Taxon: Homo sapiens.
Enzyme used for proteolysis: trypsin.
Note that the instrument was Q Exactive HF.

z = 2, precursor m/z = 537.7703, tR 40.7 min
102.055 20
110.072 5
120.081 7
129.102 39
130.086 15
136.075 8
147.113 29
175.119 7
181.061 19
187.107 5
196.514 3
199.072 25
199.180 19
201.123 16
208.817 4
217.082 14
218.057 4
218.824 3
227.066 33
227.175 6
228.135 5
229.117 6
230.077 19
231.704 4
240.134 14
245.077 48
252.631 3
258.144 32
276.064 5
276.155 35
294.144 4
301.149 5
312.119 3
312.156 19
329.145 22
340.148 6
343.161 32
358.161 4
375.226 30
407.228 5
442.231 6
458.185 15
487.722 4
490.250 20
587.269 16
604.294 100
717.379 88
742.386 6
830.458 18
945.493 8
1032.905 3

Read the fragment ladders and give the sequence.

The precursor ion at m/z 537.7703 carries charge 2+, so its neutral mass is 1073.526 Da.

Starting from water plus a proton (19.018), the y series reads from the C-terminus:
y1 147.113: +128.095 = K
y2 276.155: +129.042 = E
y3 375.226: +99.071 = V
y4 490.250: +115.024 = D
y5 604.294: +114.044 = N
y6 717.379: +113.085 = L/I
y7 830.458: +113.079 = L/I
y8 945.493: +115.035 = D
Taking the last y ion from MH+ leaves 129.04 = E

b-ion series, N-terminus onward, starting at 1.007 (a proton):
b2 245.077: +244.070 = perhaps D + E, or M(+15.99) + P (order unknown)
b3 358.161: +113.084 = L/I

The peptide matched here is EDIINDVEK; its mass is calculated as 1073.524 Da. Caveat: nothing in these steps tells L from I.

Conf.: confident, 99%
Peak annotations: 604.294 = y5; 717.379 = y6; 245.077 = b2; 129.102 = y1-H2O; 276.155 = y2; 227.066 = b2-H2O; 343.161 = internal-IND; 258.144 = y2-H2O; 375.226 = y3; 147.113 = y1; 329.145 = internal-NDV; 490.250 = y4; 102.055 = a1; 230.077 = internal-ND; 199.180 = internal-II-CO; 830.458 = y7; 201.123 = internal-DI-CO; 587.269 = y5-NH3; 130.086 = y1-NH3; 217.082 = a2; 945.493 = y8; 340.148 = b3-H2O; 227.175 = internal-II; 442.231 = internal-INDV; 229.117 = internal-DI; 228.135 = internal-IN; 358.161 = b3